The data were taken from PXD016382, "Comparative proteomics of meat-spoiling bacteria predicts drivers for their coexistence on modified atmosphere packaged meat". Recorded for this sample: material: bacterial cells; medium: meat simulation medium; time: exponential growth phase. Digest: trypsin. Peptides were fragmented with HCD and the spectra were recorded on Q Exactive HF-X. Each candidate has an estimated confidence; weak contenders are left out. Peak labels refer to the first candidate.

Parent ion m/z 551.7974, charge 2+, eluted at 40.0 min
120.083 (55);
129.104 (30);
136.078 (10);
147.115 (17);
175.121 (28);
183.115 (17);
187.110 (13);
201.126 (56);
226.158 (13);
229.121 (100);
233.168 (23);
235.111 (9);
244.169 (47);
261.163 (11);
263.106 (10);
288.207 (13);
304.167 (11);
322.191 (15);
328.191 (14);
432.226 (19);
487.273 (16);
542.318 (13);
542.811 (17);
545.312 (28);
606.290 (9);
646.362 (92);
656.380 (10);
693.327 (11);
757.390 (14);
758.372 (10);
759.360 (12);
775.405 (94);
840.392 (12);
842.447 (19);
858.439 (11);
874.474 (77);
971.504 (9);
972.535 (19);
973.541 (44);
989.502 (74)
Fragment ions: [(175.121, "y1"), (201.126, "a2"), (229.121, "b2"), (304.167, "y2"), (328.191, "b3"), (432.226, "y3"), (545.312, "y4"), (646.362, "y5"), (757.390, "y6-H2O"), (758.372, "y6-NH3"), (775.405, "y6"), (874.474, "y7"), (989.502, "y8")]
Putative peptide: IDVETLQER, 0.99
Molecular formula: C46H79N13O18; Precursor mass error: +12.4 ppm; Matched intensity: 56%; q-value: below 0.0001; Protein match: DNA 3'-5' helicase (C122C_0276, A0A9Q3SV67); Position in protein: 302-310; Neutral mass: 1101.580 Da; Stretches of unproven order: none